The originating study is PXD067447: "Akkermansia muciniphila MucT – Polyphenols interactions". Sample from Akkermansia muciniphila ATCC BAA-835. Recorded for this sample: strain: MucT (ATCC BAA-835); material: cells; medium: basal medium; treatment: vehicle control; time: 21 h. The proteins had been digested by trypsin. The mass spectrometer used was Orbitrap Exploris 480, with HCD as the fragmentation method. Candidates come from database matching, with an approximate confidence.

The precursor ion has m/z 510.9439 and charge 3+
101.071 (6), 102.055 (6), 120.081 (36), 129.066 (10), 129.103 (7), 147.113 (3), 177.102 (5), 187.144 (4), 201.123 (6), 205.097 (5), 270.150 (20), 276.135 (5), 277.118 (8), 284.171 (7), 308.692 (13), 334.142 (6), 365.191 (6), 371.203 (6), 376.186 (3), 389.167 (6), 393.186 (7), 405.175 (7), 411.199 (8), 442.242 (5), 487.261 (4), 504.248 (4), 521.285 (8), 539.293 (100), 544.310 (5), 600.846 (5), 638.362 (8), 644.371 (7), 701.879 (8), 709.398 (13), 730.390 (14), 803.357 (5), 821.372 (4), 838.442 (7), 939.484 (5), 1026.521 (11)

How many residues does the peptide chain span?
14 residues long.

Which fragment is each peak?
y1 = 147.113 | y5^2 = 308.692 | y9^2 = 544.310 | y10^2 = 600.846 | y11^2 = 644.371 | y12^2 = 701.879 | y13^2 = 730.390 | y13^3 = 487.261 | b2 = 129.066 | y1-H2O = 129.103 | y2-NH3 = 201.123 | a2 = 101.071 | imm E = 102.055

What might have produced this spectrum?
AGDSLDKLDLREAK - very high, 99%
Apparently also in the isolation window: AGFEVSTEAVPASHK, charge 3, m/z 510.59; its peaks: b3 = 276.135 | y2 = 284.171 | y3 = 371.203 | b4 = 405.175 | y4 = 442.242 | b5 = 504.248 | y5 = 539.293 | y6 = 638.362 | y7 = 709.398 | b8 = 821.372 | y8 = 838.442 | y9 = 939.484 | y10 = 1026.521